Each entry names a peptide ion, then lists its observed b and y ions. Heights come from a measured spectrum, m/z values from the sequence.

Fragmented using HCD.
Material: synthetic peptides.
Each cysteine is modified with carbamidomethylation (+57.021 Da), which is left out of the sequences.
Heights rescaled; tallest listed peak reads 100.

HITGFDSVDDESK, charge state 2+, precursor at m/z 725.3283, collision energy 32
147.113 8 y1
234.145 24 y2
251.150 100 b2
352.198 7 b3
363.187 8 y3
379.677 1 b7(2+)
409.219 2 b4
429.211 1 b8(2+)
478.214 18 y4
544.238 1 b10(2+)
556.288 4 b5
593.241 19 y5
600.257 1 y11(2+)
652.276 1 b12(2+)
656.799 1 y12(2+)
671.315 7 b6
692.310 5 y6
758.347 4 b7
779.342 17 y7
857.415 2 b8
894.369 8 y8
972.442 4 b9
1041.437 4 y9
1087.469 7 b10
1098.459 15 y10
1199.506 80 y11
1216.512 5 b11
1303.544 2 b12
1312.590 13 y12

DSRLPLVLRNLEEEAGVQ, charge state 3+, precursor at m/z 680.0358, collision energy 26
147.076 46 y1
246.145 5 y2
303.166 3 y3
374.203 2 y4
503.246 1 y5
525.825 1 b9(2+)
639.388 3 b11(2+)
682.388 1 b6
703.909 6 b12(2+)
768.431 8 b13(2+)
832.952 20 b14(2+)
868.471 21 b15(2+)
896.981 73 b16(2+)
946.515 100 b17(2+)

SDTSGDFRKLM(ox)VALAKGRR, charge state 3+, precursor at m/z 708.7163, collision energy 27
175.119 100 y1
203.066 20 b2
304.114 11 b3
350.732 8 y6(2+)
388.242 17 y3
435.785 7 y8(2+)
516.336 17 y4
563.194 10 b6
587.374 26 y5
627.793 9 b11(2+)
629.892 8 y11(2+)
700.458 16 y6
712.846 18 b13(2+)
769.388 11 b14(2+)
771.495 10 y7
781.477 15 y13(2+)
867.501 11 y15(2+)
868.954 11 b16(2+)
911.017 9 y16(2+)
975.515 59 b18(2+)

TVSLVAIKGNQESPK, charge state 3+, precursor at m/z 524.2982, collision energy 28
147.113 2 y1
201.123 31 b2
244.166 7 y2
288.155 4 b3
331.198 3 y3
401.239 1 b4
444.233 4 y8(2+)
460.240 1 y4
500.308 1 b5
500.775 4 y9(2+)
536.293 15 y10(2+)
585.828 21 y11(2+)
588.299 1 y5
642.370 7 y12(2+)
685.886 100 y13(2+)
702.342 1 y6
735.420 4 y14(2+)
759.363 10 y7
887.458 6 y8
1000.542 2 y9
1071.579 3 y10
1170.648 1 y11

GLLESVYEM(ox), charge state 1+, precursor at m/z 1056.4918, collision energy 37
166.053 100 y1
171.113 40 b2
284.197 43 b3
295.096 33 y2
413.239 11 b4
458.159 25 y3
500.271 6 b5
557.228 2 y4
599.340 1 b6

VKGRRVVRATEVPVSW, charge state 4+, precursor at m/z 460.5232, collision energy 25
205.097 36 y1
292.129 29 y2
299.201 1 b5(2+)
418.258 4 b11(3+)
451.281 24 b12(3+)
483.632 72 b13(3+)
516.655 100 b14(3+)
545.665 90 b15(3+)
587.319 1 y5
626.883 2 b11(2+)
676.418 14 b12(2+)
774.478 5 b14(2+)

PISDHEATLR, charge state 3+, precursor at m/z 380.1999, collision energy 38
175.119 100 y1
195.129 1 y3(2+)
211.144 17 b2
275.635 11 b5(2+)
288.203 19 y2
298.176 5 b3
363.698 64 y6(2+)
375.674 1 b7(2+)
389.251 28 y3
413.203 19 b4
421.212 8 y7(2+)
460.288 95 y4
464.728 12 y8(2+)
521.270 1 y9(2+)
550.262 3 b5
589.330 77 y5
726.389 19 y6
841.416 5 y7
928.448 8 y8

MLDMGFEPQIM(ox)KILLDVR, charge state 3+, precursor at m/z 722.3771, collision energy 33
175.119 8 y1
245.132 27 b2
274.187 100 y2
360.159 53 b3
389.214 8 y3
502.298 7 y4
502.302 7 y8(2+)
548.221 1 b5
558.844 2 y9(2+)
615.382 15 y5
622.873 2 y10(2+)
671.400 71 y11(2+)
695.289 1 b6
728.466 11 y6
735.921 6 y12(2+)
809.455 5 y13(2+)
824.332 1 b7
837.966 22 y14(2+)
856.561 9 y7
903.486 13 y15(2+)
961.000 23 y16(2+)
1003.597 8 y8
1017.542 5 y17(2+)
1116.681 5 y9
1244.740 2 y10
1341.792 16 y11
1470.835 2 y12

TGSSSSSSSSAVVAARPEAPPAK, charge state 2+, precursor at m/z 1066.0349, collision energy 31
147.113 5 y1
159.076 3 b2
246.108 7 b3
315.203 16 y3
333.140 5 b4
412.255 100 y4
420.173 3 b5
483.293 24 y5
594.237 5 b7
681.269 4 b8
709.388 23 y7
768.301 3 b9
812.936 5 y17(2+)
856.452 9 y18(2+)
865.489 18 y8
899.968 8 y19(2+)
908.937 3 b20(2+)
926.370 7 b11
936.526 32 y9
943.484 8 y20(2+)
987.000 5 y21(2+)
1007.563 58 y10
1015.511 4 y22(2+)
1025.438 8 b12
1106.632 60 y11
1124.507 5 b13
1205.700 28 y12
1276.737 21 y13
1363.769 24 y14
1422.682 18 b16
1450.801 20 y15
1537.833 18 y16
1624.865 11 y17
1648.777 18 b18
1711.897 8 y18
1719.814 28 b19
1798.929 4 y19

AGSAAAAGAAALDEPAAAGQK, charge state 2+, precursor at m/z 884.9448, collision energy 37
129.066 13 b2
147.113 14 y1
216.098 16 b3
287.135 12 b4
332.193 29 y3
358.172 26 b5
403.230 38 y4
429.209 19 b6
474.267 26 y5
500.246 10 b7
545.304 5 y6
557.268 11 b8
628.305 12 b9
642.357 100 y7
699.342 7 b10
771.400 24 y8
886.427 19 y9
999.511 19 y10
1070.548 13 y11
1141.585 13 y12
1269.643 12 y14
1340.680 9 y15

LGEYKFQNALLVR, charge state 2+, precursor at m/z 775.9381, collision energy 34
171.113 23 b2
175.119 20 y1
274.187 8 y2
300.155 51 b3
387.271 11 y3
463.219 8 b4
480.785 1 y8(2+)
490.745 1 b8(2+)
500.355 8 y4
526.264 1 b9(2+)
544.832 25 y9(2+)
571.393 11 y5
591.314 4 b5
626.364 17 y10(2+)
685.436 24 y6
690.885 3 y11(2+)
719.396 12 y12(2+)
738.382 8 b6
813.494 46 y7
866.441 2 b7
960.562 100 y8
980.484 1 b8
1051.521 2 b9
1088.657 27 y9
1164.605 1 b10
1251.721 8 y10
1277.689 1 b11
1376.757 1 b12
1380.763 1 y11
1437.785 2 y12

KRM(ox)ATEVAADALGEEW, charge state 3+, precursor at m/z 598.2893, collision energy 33
205.097 100 y1
285.203 1 b2
302.665 1 b5(2+)
334.140 8 y2
367.187 3 b6(2+)
416.721 7 b7(2+)
432.239 1 b3
452.239 13 b8(2+)
463.182 1 y3
487.758 11 b9(2+)
503.276 2 b4
520.204 1 y4
545.271 56 b10(2+)
580.790 48 b11(2+)
604.324 2 b5
637.332 12 b12(2+)
665.843 10 b13(2+)
730.364 11 b14(2+)
733.366 6 b6
794.885 5 b15(2+)
832.435 5 b7
903.472 4 b8
974.509 2 b9
1089.536 4 b10
1160.573 5 b11
1273.657 1 b12